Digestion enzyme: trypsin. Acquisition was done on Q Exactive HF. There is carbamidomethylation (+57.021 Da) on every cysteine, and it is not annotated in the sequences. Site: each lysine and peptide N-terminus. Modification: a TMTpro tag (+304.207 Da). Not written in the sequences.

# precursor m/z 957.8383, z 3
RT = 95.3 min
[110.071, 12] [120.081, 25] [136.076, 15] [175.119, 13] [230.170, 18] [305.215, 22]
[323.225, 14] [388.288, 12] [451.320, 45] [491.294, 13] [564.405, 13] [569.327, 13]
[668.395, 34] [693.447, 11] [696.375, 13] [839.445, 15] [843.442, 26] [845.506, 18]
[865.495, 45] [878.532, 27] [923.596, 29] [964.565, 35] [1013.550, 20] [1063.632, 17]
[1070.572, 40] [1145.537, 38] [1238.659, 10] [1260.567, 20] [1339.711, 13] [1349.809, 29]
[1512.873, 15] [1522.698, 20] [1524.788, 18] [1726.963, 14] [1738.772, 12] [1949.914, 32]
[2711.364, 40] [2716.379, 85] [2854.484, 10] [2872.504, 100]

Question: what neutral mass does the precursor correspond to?
It is 2870.493 Da, since (m/z − 1.00728) × 3 gives that value.

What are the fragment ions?
175.119  y1 +R
1145.537  y8
1260.567  y9 +D
1522.698  y11 +YV
1738.772  y13 +TD
491.294  b1 +W
923.596  b2 +K
1349.809  b6
1512.873  b7 +Y
1726.963  b9 +VD
120.081  immonium F
136.076  immonium Y
305.215  intact tag

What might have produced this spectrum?
WKPITDYVDQQFEQYFR
Confidence in the match: 0.99
Alternatives: none

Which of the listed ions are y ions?
y1, y8, y9, y11 and y13.